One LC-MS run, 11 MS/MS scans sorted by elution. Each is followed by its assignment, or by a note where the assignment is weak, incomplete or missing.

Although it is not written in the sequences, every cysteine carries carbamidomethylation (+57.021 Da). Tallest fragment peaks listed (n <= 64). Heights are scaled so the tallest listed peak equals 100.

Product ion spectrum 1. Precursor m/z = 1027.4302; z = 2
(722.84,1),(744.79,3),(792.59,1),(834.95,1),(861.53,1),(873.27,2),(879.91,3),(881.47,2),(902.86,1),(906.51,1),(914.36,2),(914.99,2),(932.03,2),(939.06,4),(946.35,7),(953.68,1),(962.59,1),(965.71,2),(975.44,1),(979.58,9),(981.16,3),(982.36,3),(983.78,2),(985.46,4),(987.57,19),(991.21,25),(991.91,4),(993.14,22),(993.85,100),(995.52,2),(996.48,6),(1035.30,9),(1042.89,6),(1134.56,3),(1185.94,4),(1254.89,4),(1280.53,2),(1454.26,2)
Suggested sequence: AVCSDSDGSNDDCAVQVVR (confidence 90%)
Elemental formula: C78H128N26O35S2
Precursor mass error: -0.9 ppm
Bonds covered: 4 of 18
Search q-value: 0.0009
Precursor neutral mass: 2052.846 Da
Order not fixed by the main ion series: V2-N10, D12-A14, V15-R19
Fragment matches:
- 946.35: y8
- 991.91: y18++
- 993.14: b10
- 1454.26: b14

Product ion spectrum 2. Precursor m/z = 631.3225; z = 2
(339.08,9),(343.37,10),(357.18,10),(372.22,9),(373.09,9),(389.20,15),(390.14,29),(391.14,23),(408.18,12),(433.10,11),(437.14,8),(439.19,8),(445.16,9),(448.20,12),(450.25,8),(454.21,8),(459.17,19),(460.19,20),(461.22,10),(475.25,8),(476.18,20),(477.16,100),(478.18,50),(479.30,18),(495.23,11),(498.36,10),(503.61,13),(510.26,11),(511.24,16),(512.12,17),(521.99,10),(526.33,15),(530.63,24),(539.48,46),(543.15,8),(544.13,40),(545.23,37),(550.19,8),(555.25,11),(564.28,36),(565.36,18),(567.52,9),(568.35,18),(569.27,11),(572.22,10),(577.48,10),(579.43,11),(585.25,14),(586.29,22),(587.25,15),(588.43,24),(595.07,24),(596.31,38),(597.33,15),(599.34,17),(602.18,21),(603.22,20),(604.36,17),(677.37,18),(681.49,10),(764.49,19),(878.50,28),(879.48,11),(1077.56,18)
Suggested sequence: ALAQNSLSSDQK (confidence 99%)
Elemental formula: C51H88N16O21
Precursor mass error: -0.4 ppm
Bonds covered: 7 of 11
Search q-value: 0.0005
Precursor neutral mass: 1260.630 Da
Order not fixed by the main ion series: A1-L2, A3-Q4, D10-K12
Fragment matches:
- 390.14: y3
- 477.16: y4
- 564.28: y5
- 677.37: y6
- 764.49: y7
- 878.50: y8
- 1077.56: y10
- 539.48: y10++
- 498.36: b5
- 585.25: b6
- 372.22: y3-H2O
- 460.19: y4-NH3
- 568.35: b6-NH3
- 565.36: y5 iso1
- 879.48: y8 iso1

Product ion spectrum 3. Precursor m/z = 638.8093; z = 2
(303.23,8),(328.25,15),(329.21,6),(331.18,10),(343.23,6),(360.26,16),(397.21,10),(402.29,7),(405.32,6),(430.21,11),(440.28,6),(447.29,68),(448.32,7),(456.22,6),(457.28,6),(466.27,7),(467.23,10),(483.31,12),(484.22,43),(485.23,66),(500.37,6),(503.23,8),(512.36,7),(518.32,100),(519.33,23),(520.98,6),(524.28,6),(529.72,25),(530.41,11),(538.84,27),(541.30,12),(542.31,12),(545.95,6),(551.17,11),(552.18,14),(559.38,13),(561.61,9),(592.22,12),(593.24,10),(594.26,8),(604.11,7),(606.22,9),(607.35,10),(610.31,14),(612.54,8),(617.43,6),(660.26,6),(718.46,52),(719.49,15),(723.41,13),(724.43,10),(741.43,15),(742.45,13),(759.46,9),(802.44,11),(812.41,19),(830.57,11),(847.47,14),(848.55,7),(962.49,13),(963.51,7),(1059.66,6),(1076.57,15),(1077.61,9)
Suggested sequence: SLNDETVASNAR (confidence 99%)
Elemental formula: C50H85N17O22
Precursor mass error: -1.1 ppm
Bonds covered: 8 of 11
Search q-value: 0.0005
Precursor neutral mass: 1275.604 Da
Order not fixed by the main ion series: S1-L2, N10-R12
Fragment matches:
- 360.26: y3
- 447.29: y4
- 518.32: y5
- 617.43: y6
- 718.46: y7
- 847.47: y8
- 962.49: y9
- 1076.57: y10
- 538.84: y10++
- 430.21: b4
- 559.38: b5
- 660.26: b6
- 759.46: b7
- 343.23: y3-NH3
- 500.37: y5-H2O
- 1059.66: y10-NH3
- 541.30: b5-H2O
- 542.31: b5-NH3
- 741.43: b7-H2O
- 812.41: b8-H2O
- 402.29: a4
- 802.44: a8
- 448.32: y4 iso1
- 519.33: y5 iso1
- 719.49: y7 iso1
- 848.55: y8 iso1
- 963.51: y9 iso1
- 1077.61: y10 iso1

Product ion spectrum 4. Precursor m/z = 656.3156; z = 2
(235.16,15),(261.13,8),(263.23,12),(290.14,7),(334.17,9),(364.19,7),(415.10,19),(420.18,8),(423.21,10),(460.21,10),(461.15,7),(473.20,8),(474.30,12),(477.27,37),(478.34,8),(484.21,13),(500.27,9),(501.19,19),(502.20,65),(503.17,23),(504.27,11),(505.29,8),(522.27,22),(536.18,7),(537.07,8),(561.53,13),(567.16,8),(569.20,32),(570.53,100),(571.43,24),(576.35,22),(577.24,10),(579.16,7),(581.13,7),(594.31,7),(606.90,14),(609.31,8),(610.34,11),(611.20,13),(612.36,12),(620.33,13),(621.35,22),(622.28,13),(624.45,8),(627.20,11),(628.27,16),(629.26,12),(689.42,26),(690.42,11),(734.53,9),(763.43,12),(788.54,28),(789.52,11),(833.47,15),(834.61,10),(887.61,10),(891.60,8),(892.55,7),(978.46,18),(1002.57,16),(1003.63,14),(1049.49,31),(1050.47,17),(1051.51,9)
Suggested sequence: VYASQEEMINK (confidence 90%)
Elemental formula: C56H90N14O20S
Precursor mass error: -0.8 ppm
Bonds covered: 6 of 10
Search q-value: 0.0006
Precursor neutral mass: 1310.617 Da
Order not fixed by the main ion series: E6-I9, N10-K11
Fragment matches:
- 261.13: y2
- 763.43: y6
- 891.60: y7
- 978.46: y8
- 1049.49: y9
- 606.90: y10++
- 263.23: b2
- 334.17: b3
- 235.16: a2
- 1050.47: y9 iso1

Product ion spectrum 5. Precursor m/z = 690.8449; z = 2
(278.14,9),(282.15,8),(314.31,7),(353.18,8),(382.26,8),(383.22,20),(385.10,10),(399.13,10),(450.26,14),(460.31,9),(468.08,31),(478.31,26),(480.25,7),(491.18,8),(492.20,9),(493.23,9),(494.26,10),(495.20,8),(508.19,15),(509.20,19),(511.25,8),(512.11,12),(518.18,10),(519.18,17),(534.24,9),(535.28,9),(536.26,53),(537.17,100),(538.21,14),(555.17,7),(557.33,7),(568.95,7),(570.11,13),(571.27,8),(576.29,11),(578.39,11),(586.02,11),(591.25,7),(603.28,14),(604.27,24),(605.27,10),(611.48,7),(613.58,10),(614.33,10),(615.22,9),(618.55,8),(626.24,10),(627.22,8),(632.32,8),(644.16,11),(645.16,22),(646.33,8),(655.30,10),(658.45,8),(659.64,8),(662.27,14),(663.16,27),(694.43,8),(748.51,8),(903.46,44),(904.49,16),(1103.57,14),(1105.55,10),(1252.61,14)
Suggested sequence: KFSDPVVQSDMK (confidence 90%)
Elemental formula: C60H97N15O20S
Precursor mass error: -0.2 ppm
Bonds covered: 5 of 11
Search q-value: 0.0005
Precursor neutral mass: 1379.675 Da
Order not fixed by the main ion series: S3-D4, P5-Q8, S9-D10, M11-K12
Fragment matches:
- 278.14: y2
- 480.25: y4
- 903.46: y8
- 1105.55: y10
- 1252.61: y11
- 478.31: b4
- 1103.57: b10
- 591.25: y5-NH3
- 460.31: b4-H2O
- 557.33: b5-H2O
- 450.26: a4
- 904.49: y8 iso1

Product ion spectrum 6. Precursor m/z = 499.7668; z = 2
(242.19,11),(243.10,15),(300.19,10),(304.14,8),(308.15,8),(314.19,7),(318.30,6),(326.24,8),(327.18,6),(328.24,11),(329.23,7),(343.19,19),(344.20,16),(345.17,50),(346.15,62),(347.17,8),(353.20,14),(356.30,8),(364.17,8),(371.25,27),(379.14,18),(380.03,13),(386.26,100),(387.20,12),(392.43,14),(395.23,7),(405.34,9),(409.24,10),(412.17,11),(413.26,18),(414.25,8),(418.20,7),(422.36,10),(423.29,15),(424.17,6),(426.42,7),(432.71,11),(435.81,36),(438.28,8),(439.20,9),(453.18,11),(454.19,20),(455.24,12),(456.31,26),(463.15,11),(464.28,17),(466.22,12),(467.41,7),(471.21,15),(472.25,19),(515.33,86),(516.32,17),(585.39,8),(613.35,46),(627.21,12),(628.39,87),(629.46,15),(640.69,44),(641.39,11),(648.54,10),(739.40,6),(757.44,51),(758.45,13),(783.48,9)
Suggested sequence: AGIELEPNR (confidence 99%)
Elemental formula: C42H71N13O15
Precursor mass error: -0.2 ppm
Bonds covered: 6 of 8
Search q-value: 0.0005
Precursor neutral mass: 997.519 Da
Order not fixed by the main ion series: P7-R9
Fragment matches:
- 386.26: y3
- 515.33: y4
- 628.39: y5
- 757.44: y6
- 435.81: y7++
- 464.28: y8++
- 242.19: b3
- 371.25: b4
- 613.35: b6
- 739.40: y6-H2O
- 353.20: b4-H2O
- 466.22: b5-H2O
- 387.20: y3 iso1
- 516.32: y4 iso1
- 629.46: y5 iso1
- 758.45: y6 iso1

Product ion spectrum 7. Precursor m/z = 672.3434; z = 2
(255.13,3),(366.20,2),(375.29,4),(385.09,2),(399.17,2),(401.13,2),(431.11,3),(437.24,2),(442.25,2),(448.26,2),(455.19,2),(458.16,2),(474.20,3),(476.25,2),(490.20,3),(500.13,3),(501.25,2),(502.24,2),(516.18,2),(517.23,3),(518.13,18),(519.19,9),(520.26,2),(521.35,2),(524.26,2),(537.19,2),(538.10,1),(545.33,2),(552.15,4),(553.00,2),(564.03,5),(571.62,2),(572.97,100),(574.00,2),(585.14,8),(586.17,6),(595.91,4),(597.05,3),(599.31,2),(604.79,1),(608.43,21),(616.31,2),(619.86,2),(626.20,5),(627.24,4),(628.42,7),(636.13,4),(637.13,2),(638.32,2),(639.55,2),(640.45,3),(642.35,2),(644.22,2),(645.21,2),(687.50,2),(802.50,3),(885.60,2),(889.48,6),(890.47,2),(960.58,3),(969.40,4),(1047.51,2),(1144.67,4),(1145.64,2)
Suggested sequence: GAAPSASDAAAVDLK (confidence 99%)
Elemental formula: C56H94N16O22
Precursor mass error: -0.5 ppm
Bonds covered: 10 of 14
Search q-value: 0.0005
Precursor neutral mass: 1342.672 Da
Order not fixed by the main ion series: G1-A2, A11-V12, D13-K15
Fragment matches:
- 375.29: y3
- 545.33: y5
- 616.31: y6
- 687.50: y7
- 802.50: y8
- 889.48: y9
- 960.58: y10
- 1047.51: y11
- 1144.67: y12
- 572.97: y12++
- 608.43: y13++
- 969.40: b12
- 524.26: b7-H2O
- 890.47: y9 iso1
- 1145.64: y12 iso1

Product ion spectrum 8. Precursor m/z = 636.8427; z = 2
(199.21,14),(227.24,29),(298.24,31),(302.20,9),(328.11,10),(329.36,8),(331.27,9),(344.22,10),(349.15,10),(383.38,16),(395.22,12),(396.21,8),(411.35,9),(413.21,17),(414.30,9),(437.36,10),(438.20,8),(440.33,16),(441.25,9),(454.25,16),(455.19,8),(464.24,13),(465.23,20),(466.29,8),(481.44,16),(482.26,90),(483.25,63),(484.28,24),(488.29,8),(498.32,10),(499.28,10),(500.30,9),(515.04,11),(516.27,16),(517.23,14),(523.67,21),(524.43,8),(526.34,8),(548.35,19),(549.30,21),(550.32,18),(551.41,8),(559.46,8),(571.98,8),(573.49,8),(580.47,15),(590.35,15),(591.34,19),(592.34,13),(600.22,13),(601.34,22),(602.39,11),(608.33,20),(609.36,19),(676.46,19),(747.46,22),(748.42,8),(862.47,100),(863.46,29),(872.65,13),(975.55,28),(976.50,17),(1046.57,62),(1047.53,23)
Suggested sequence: LLAIDAQNTDAK (confidence 99%)
Elemental formula: C54H93N15O20
Precursor mass error: -1.0 ppm
Bonds covered: 7 of 11
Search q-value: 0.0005
Precursor neutral mass: 1271.671 Da
Order not fixed by the main ion series: N8-K12
Fragment matches:
- 548.35: y5
- 676.46: y6
- 747.46: y7
- 862.47: y8
- 975.55: y9
- 488.29: y9++
- 1046.57: y10
- 580.47: y11++
- 227.24: b2
- 298.24: b3
- 411.35: b4
- 526.34: b5
- 199.21: a2
- 383.38: a4
- 498.32: a5
- 748.42: y7 iso1
- 863.46: y8 iso1
- 976.50: y9 iso1
- 1047.53: y10 iso1

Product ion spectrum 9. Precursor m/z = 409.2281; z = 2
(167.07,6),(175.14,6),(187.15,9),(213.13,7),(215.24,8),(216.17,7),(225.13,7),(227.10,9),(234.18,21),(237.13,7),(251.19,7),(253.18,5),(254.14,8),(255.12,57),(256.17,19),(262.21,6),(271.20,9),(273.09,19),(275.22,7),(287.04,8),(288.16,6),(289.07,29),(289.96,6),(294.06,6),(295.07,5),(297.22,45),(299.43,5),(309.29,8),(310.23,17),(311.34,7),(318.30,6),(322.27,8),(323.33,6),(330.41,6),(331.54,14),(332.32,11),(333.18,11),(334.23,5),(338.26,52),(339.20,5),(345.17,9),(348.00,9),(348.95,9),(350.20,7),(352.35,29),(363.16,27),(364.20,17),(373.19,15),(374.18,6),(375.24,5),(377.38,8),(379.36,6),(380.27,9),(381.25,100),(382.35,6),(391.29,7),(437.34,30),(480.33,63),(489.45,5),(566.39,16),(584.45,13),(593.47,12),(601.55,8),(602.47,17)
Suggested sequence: (-17.03)-QIIVM(+15.99)SK (confidence 90%)
Elemental formula: C36H64N8O11S
Precursor mass error: +0.1 ppm
Bonds covered: 4 of 6
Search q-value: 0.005
Precursor neutral mass: 816.442 Da
Order not fixed by the main ion series: Q1-I2, S6-K7
Fragment matches:
- 234.18: y2
- 381.25: y3
- 480.33: y4
- 593.47: y5
- 297.22: y5++
- 225.13: b2
- 338.26: b3
- 437.34: b4
- 584.45: b5
- 566.39: b5-H2O
- 310.23: a3
- 382.35: y3 iso1

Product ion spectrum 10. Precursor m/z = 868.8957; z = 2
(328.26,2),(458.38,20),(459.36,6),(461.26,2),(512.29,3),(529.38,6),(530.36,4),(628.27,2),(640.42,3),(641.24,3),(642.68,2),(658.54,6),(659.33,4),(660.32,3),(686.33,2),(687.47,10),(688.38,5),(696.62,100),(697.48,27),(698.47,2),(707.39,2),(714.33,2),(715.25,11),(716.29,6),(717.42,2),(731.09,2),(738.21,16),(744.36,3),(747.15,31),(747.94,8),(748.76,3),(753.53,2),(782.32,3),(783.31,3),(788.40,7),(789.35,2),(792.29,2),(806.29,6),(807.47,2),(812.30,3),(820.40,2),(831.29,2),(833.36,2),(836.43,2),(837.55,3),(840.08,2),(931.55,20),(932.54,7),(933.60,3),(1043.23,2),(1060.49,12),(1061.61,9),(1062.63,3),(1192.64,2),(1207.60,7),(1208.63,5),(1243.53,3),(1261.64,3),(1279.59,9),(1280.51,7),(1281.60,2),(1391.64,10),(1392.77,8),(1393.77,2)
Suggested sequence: DETPSFEGSEEAPITK (confidence 50%); else DETPSFEGSEEAPLTK (confidence 50%)
Precursor neutral mass: 1735.777 Da
Fragment matches, taking the likeliest candidate:
- 458.38: y4
- 529.38: y5
- 658.54: y6
- 931.55: y9
- 1060.49: y10
- 1207.60: y11
- 1391.64: y13
- 696.62: y13++
- 747.15: y14++
- 806.29: b7
- 1279.59: b12
- 640.42: y6-H2O
- 687.47: y13-H2O++
- 738.21: y14-H2O++
- 328.26: b3-H2O
- 788.40: b7-H2O
- 1261.64: b12-H2O
- 459.36: y4 iso1
- 789.35: b7-H2O iso1
- 807.47: b7 iso1
- 1061.61: y10 iso1
- 1280.51: b12 iso1
- 1392.77: y13 iso1

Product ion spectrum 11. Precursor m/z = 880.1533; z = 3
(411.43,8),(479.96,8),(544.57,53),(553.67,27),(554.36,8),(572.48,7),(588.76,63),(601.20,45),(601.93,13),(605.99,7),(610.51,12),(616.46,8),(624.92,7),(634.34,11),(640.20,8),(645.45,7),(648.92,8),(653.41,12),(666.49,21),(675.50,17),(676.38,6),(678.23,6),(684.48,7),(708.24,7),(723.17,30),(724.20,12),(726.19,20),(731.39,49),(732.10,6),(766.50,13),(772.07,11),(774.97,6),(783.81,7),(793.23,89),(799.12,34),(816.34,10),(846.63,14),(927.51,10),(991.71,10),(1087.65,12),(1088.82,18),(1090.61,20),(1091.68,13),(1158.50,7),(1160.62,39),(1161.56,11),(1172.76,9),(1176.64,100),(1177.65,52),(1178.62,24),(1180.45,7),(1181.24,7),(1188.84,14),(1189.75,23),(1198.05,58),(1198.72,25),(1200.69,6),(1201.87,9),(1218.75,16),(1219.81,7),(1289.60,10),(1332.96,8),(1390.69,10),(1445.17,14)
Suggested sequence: MIPPLQVVLVSATLPVDVLEM(+15.99)TEK (confidence 90%)
Elemental formula: C119H204N26O36S2
Precursor mass error: +0.3 ppm
Bonds covered: 8 of 23
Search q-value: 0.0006
Precursor neutral mass: 2637.438 Da
Order not fixed by the main ion series: M1-I2, P3-L9, P15-L19, E20-K24
Fragment matches:
- 653.41: y5
- 1176.64: y10
- 588.76: y10++
- 1289.60: y11
- 645.45: y11++
- 1390.69: y12
- 731.39: y13++
- 774.97: y14++
- 1198.05: y22++
- 991.71: b9
- 1090.61: b10
- 624.92: b12++
- 675.50: b13++
- 732.10: b14++
- 1158.50: y10-H2O
- 1188.84: y22-H2O++
- 1160.62: b11-NH3
- 666.49: b13-H2O++
- 723.17: b14-H2O++
- 766.50: y6 or y14-NH3++
- 1091.68: b10 iso1
- 1161.56: b11-NH3 iso1

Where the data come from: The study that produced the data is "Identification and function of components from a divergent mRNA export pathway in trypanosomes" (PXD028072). Taxonomy: Trypanosoma cruzi Dm28c. The study looks for protein interactors of the mRNA export factors TcSub2 and TceIF4AIII in Trypanosoma cruzi, to find new parts of the trypanosome mRNA maturation and export machinery. Each bait purification is paired with a wild-type control purification. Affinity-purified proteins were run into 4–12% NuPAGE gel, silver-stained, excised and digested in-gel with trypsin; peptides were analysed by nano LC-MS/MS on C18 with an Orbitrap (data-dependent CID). The proteins underwent trypsin digestion. Run on LTQ Orbitrap XL ETD. Fragment tolerance: 0.5 m/z.